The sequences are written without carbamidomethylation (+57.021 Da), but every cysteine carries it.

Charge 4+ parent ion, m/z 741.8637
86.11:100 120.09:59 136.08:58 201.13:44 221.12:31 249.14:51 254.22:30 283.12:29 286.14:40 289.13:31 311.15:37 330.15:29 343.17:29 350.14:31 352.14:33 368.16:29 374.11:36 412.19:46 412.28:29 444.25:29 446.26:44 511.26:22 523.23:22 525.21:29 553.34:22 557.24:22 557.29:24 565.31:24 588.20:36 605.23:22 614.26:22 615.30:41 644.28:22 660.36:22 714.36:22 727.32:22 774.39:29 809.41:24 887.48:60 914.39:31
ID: TTTFYMICGLLEPSGGSVYLNDVDLAK
Confidence in the match: about even
Alternatives: n/a
Interpreted peaks: 201.13 y2-NH3; 286.14 b3-H2O; 444.25 y8²⁺; 446.26 y4; 660.36 y6; 727.32 b6-H2O; 774.39 y7; 887.48 y8

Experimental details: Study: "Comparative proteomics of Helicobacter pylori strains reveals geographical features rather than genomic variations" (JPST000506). Sample conditions: organism: Helicobacter pylori. Proteolysis was carried out with trypsin.